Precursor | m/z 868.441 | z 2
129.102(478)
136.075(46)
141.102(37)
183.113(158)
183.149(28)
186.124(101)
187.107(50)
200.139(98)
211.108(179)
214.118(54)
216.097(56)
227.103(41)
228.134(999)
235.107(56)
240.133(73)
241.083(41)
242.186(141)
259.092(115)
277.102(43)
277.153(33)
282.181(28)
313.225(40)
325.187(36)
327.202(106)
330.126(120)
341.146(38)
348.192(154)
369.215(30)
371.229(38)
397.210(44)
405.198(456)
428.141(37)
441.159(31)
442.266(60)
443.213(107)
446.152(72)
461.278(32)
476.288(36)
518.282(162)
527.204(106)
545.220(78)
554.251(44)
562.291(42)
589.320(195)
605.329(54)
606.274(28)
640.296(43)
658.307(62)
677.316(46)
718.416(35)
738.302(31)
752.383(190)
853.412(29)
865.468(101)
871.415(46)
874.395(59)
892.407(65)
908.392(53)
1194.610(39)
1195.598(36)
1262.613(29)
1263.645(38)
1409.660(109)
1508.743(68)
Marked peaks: 136.075 -> imm. Y, 186.124 -> internal NV-CO, 187.107 -> internal VS, 200.139 -> a2, 211.108 -> b2-NH3, 214.118 -> internal NV, 216.097 -> internal SQ, 228.134 -> b2, 235.107 -> internal YA, 242.186 -> internal LK, 259.092 -> y2-H2O, 277.102 -> y2, 277.153 -> internal LY, 313.225 -> internal ALK, 327.202 -> b3, 348.192 -> internal LYA, 371.229 -> internal LKE, 397.210 -> b4-NH3, 405.198 -> y3, 442.266 -> internal ALKE, 443.213 -> internal DDVL, 446.152 -> internal SQDD, 461.278 -> internal LYAL, 476.288 -> internal YALK, 518.282 -> y4, 589.320 -> y5, 640.296 -> b6-NH3, 752.383 -> y6, 853.412 -> b8-H2O, 865.468 -> y7, 871.415 -> b8, 1508.743 -> y13
Proposed sequence: LNVSQDDVLYALKEE [confident]
Modified residues: none; Elemental formula: C76H122N18O28; Calculated monoisotopic mass: 1734.8676 Da; Intensity explained: 65%; Bonds covered: 8 of 14

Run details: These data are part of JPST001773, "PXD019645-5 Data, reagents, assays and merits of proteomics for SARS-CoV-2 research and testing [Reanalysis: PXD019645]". Enzyme: trypsin. Measured on Orbitrap Fusion Lumos.